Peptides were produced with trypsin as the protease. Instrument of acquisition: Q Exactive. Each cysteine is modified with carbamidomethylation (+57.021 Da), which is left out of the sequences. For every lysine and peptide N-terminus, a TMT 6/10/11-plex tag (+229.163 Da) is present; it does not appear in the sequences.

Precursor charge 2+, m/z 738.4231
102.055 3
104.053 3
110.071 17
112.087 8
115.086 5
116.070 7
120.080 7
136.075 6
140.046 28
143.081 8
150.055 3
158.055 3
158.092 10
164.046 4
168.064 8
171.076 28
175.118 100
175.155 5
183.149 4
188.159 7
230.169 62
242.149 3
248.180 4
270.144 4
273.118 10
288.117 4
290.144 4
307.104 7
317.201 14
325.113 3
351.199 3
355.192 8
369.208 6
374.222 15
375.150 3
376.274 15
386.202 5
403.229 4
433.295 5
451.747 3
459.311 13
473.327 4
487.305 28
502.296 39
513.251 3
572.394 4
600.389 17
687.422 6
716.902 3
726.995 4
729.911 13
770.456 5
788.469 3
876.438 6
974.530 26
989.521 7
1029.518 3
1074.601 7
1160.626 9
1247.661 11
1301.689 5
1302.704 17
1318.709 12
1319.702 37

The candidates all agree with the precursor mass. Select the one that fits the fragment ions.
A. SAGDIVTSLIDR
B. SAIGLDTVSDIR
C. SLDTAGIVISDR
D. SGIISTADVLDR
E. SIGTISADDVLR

Candidate D. Matched b and y ions: 4 for A, 3 for B, 3 for C, 13 for D and 7 for E.

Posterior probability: 0.90
Fragment annotation: 175.118 y1; 290.144 y2; 403.229 y3; 502.296 y4; 876.438 y8; 989.521 y9; 317.201 b1; 374.222 b2; 487.305 b3; 600.389 b4; 687.422 b5; 788.469 b6; 974.530 b8; 158.092 y1-NH3; 273.118 y2-NH3; 386.202 y3-NH3; 770.456 b6-H2O; 459.311 a3; 572.394 a4; 288.117 internal TAD; 375.150 internal STAD; 112.087 immonium R-NH3; 230.169 whole tag